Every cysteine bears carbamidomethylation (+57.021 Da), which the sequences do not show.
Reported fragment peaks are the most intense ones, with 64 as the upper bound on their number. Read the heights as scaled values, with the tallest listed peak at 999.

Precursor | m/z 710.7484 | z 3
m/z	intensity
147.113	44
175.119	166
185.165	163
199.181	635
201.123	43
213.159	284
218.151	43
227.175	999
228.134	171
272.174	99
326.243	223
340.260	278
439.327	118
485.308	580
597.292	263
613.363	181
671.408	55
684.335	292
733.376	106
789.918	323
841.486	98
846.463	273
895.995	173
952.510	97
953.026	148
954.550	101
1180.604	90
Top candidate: LLIVLLADGHMLVEGAPGLAK [near certain, 99%]
Molecular formula: C98H168N24O26S
Error: -2.3 ppm
Matched intensity: 77%
Protein's organism: Pseudomonas putida
Measured neutral mass: 2129.223 Da
Order not fixed by the main ion series: A7-M11, V13-E14, G15-A16, P17-L19
Matched peaks: 147.11: y1; 185.17: IV-CO internal; 199.18: a2; 201.12: y2-NH3; 213.16: IV internal; 218.15: y2; 227.18: b2; 326.24: LIV internal; 340.26: b3; 439.33: b4; 485.31: y5; 613.36: y7; 733.38: y15 2+; 789.92: y16 2+; 841.49: y9; 846.46: y17 2+; 896.00: y18 2+; 954.55: y10

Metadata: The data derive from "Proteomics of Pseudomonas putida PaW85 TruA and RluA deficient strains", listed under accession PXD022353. Derived from Pseudomonas putida KT2440. The sample: strain: PaW85 (KT2440 isogenic); material: whole cells; genotype: rluA deletion; medium: M9 glucose + casamino acids; time: mid-log phase. Enzyme used for proteolysis: trypsin. Instrument = LTQ Orbitrap XL.